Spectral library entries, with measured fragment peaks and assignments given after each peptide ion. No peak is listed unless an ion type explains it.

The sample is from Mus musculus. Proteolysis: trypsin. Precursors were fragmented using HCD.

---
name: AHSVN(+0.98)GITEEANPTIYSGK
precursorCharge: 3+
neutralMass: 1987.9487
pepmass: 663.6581
mz: [102.056, 110.072, 129.103, 130.087, 136.076, 147.113, 171.113, 181.098, 186.088, 197.129, 199.108, 203.103, 204.135, 209.104, 213.087, 215.139, 231.098, 241.082, 259.093, 291.167, 296.135, 360.141, 377.194, 382.191, 383.212, 391.197, 395.205, 446.713, 454.230, 520.239, 567.253, 567.314, 652.343, 668.362, 680.338, 747.405, 763.376, 765.415, 781.386, 879.459, 892.414, 910.429, 950.495, 1039.472, 1079.537, 1110.504, 1111.509, 1224.550]
i: [39, 9, 17, 8, 7, 4, 4, 9, 10, 7, 7, 12, 13, 23, 7, 11, 21, 8, 12, 25, 12, 10, 10, 15, 27, 7, 10, 11, 33, 8, 27, 12, 8, 12, 46, 4, 20, 100, 14, 40, 6, 22, 20, 12, 12, 11, 13, 8]
ann: ["immonium E", "immonium H", "y1-H2O+", "y1-NH3+", "immonium Y", "y1+", "internal GI", "internal PT-H2O", "internal AN", "internal IT-H2O", "internal PT", "internal TE-CO", "y2+", "b2+", "internal TE-H2O", "internal IT", "internal TE", "internal EE-H2O", "internal EE", "y3+", "b3+", "internal TEE", "b4-H2O+", "b8-H2O++", "y7++", "b8++", "b4+", "b9-H2O++", "y4+", "b10++", "b6+", "y5+", "a7+", "y6+", "b7+", "y7-H2O+", "b8-H2O+", "y7+", "b8+", "y8+", "b9-H2O+", "b9+", "y9+", "b10+", "y10+", "b11+", "b11+ isotope", "b12+"]
Certainty: high, 95%

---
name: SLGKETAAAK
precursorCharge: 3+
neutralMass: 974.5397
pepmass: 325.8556
mz: [102.055, 129.102, 130.086, 143.082, 145.097, 147.113, 173.092, 173.129, 186.124, 200.140, 201.124, 218.150, 244.129, 284.124, 289.187, 297.156, 302.135, 315.166, 351.196, 359.708, 360.224, 373.172, 379.213, 388.219, 444.761, 461.272, 572.305, 590.315, 775.430]
i: [1, 75, 12, 1, 1, 19, 1, 100, 18, 1, 8, 14, 1, 1, 9, 3, 3, 5, 1, 4, 7, 4, 4, 20, 3, 11, 10, 33, 3]
ann: ["immonium E", "y1-H2O+", "y1-NH3+", "internal AA", "y3++", "y1+", "internal TA", "a2+", "internal GK", "y2-H2O+", "b2+", "y2+", "internal TAA", "internal ETA-H2O", "y3+", "internal GKE-H2O", "internal ETA", "internal GKE", "y7-NH3++", "y7++", "y4+", "internal ETAA", "y8-H2O++", "y8++", "y9++", "y5+", "y6-H2O+", "y6+", "y8+"]
Certainty: very high, 99%

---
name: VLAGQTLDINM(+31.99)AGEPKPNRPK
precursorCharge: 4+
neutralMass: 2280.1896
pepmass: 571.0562
mz: [101.072, 102.055, 129.066, 129.103, 147.113, 185.165, 186.088, 187.144, 201.124, 213.160, 215.139, 226.155, 229.119, 244.166, 257.125, 278.081, 330.167, 418.759, 469.277, 511.791, 547.310, 552.315, 553.297, 611.363, 628.825, 677.332, 685.846, 733.876, 742.388, 780.425, 791.390, 798.437, 799.902, 836.511, 856.446, 906.967, 907.469, 1022.574]
i: [19, 11, 13, 56, 14, 74, 9, 12, 34, 47, 12, 41, 13, 11, 11, 15, 10, 23, 10, 37, 29, 25, 5, 76, 30, 19, 100, 12, 37, 10, 26, 32, 97, 66, 19, 12, 15, 12]
ann: ["immonium Q", "immonium E", "internal AG", "y1-H2O+", "y1+", "a2+", "internal GQ", "internal TL-CO", "internal LD-CO", "b2+", "internal TL", "y2-H2O+", "internal LD", "y2+", "internal AGQ", "internal NM(+31.99)", "internal TLD", "y7++", "b5+", "y9++", "y10++", "b6-H2O+", "b6-NH3+", "y5+", "y11++", "y12-NH3++", "y12++", "y13-NH3++", "y13++", "b8-H2O+", "y14-NH3++", "b8+", "y14++", "y7+", "y15++", "y16++", "y16++ isotope", "y9+"]
Certainty: high, 90%

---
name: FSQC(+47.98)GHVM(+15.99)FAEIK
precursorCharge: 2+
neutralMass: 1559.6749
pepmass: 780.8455
mz: [101.072, 110.072, 120.081, 129.103, 130.087, 147.113, 207.113, 260.197, 345.156, 363.167, 371.229, 389.239, 445.151, 460.278, 492.270, 524.269, 599.766, 607.346, 654.790, 690.383, 707.313, 708.241, 748.845, 749.347, 754.380, 807.312, 853.449, 954.344, 983.531, 990.510, 1047.531, 1198.527]
i: [42, 42, 66, 60, 49, 100, 7, 77, 18, 17, 28, 29, 9, 24, 9, 37, 16, 46, 19, 25, 7, 7, 18, 20, 31, 8, 26, 17, 16, 17, 15, 8]
ann: ["immonium Q", "immonium H", "immonium F", "y1-H2O+", "y1-NH3+", "y1+", "a2+", "y2+", "b3-H2O+", "b3+", "y3-H2O+", "y3+", "internal C(+47.98)GHV", "y4+", "y9-CH4SO++", "y9++", "y10++", "y5+", "y11-H2O++", "y6-CH4SO+", "y12++", "b6+", "parent-CH4SO++", "parent-CH4SO++ isotope", "y6+", "b7+", "y7+", "b8+", "y9-CH4SO+", "y8+", "y9+", "y10+"]
Certainty: high, 90%